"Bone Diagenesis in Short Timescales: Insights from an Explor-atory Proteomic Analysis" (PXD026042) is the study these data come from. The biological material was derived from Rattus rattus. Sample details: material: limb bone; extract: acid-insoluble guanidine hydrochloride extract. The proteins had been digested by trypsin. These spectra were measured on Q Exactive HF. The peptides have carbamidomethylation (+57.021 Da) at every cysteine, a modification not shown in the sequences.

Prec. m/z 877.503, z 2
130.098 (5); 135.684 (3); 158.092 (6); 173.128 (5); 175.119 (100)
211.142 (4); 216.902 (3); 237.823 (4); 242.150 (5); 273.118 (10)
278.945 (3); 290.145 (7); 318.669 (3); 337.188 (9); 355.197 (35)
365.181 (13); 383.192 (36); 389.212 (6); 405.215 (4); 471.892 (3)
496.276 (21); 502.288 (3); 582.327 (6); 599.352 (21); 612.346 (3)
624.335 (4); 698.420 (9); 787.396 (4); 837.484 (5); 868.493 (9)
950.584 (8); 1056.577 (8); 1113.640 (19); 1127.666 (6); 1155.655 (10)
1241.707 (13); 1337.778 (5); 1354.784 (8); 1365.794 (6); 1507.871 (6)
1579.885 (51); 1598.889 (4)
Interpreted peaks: y1 175.119; y2 290.145; y3 389.212; y5 599.352; y6 698.420; b4 383.192; b5 496.276; b6 624.335; b7 787.396; b9 1056.577; b10 1155.655; b12 1365.794; b14 1579.885; y1-NH3 158.092; y2-NH3 273.118; y5-NH3 582.327; y8-NH3 950.584; y9-NH3 1113.640; y10-NH3 1241.707; y11-NH3 1354.784; b4-H2O 365.181; a4 355.197; parent-H2O 2+ 868.493; internal PL 211.142; internal LQ 242.150; internal LQY 405.215
Call: [-17.0265]-QASILQYLRVPLVDR - 99%
Modifications: cyclisation to pyroglutamate on the N-terminus | Molecular formula: C80H132N22O22 | Monoisotopic mass: 1752.9887 Da | Explained intensity: 86% | Bond coverage: 9 of 14 | Residues the ladder does not order: Q1-I4, L8-R9, P11-L12